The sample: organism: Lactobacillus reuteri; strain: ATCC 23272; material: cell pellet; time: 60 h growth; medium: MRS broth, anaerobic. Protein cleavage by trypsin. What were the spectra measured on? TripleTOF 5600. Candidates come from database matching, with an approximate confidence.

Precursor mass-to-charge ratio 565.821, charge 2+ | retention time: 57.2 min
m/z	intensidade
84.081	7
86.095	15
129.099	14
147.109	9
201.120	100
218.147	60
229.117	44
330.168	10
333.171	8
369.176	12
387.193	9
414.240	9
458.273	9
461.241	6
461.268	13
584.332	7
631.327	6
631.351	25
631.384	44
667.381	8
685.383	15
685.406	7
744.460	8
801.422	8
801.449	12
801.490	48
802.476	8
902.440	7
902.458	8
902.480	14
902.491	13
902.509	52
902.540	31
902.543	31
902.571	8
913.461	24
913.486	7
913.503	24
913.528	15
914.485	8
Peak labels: y1 +K = 147.109 | y2 +A = 218.147 | y3 +D = 333.171 | y4 +K = 461.268 | y6 +GL = 631.384 | y7 +L = 744.460 | y8 +G = 801.490 | y9 +T = 902.540 | b2 +DI = 229.117 | b3 +T = 330.168 | b4 +G = 387.193 | b9 = 913.503 | b4-H2O = 369.176 | a2 = 201.120 | internal-GLKD = 414.240 | imm K-NH3 = 84.081 | imm L/I = 86.095
Leading candidate: DITGLGLKDAK
Reliability: near certain, 99%
Close rivals: nothing close
Elemental formula: C49H87N13O17
Share of listed intensity explained: 59%
Cleavages seen: 8 of 10
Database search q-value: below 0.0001
Protein's organism: Limosilactobacillus reuteri
Neutral mass: 1129.627 Da
Order not fixed by the main ion series: D1-I2, G6-L7